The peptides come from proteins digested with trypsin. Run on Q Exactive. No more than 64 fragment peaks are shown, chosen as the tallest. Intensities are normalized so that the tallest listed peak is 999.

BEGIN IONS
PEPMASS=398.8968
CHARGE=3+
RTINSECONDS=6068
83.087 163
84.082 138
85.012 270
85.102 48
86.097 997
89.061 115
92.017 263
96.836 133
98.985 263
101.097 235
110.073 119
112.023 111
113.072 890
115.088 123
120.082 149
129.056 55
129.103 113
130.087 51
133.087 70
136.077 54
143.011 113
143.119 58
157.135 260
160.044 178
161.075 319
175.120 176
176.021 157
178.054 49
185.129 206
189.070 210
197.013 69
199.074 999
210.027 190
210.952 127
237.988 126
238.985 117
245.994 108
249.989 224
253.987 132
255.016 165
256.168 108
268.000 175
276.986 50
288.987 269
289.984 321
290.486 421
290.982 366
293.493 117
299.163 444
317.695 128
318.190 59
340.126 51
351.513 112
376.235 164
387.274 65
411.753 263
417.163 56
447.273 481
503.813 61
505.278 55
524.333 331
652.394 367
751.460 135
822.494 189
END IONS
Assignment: GMIAAVQHLVR - 99%
Monoisotopic mass: 1193.6703 Da | Explained intensity: 31% | Cleavages seen: 8 of 10 | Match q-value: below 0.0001 | Precursor neutral mass: 1193.669 Da
Labelled peaks: 86.097 [L/I immonium]; 110.073 [H immonium]; 161.075 [a2]; 175.120 [y1]; 189.070 [b2]; 256.168 [int(IAA)]; 318.190 [y5-NH3(2+)]; 376.235 [y6(2+)]; 387.274 [y3]; 411.753 [y7(2+)]; 447.273 [y8(2+)]; 503.813 [y9(2+)]; 524.333 [y4]; 652.394 [y5]; 751.460 [y6]; 822.494 [y7]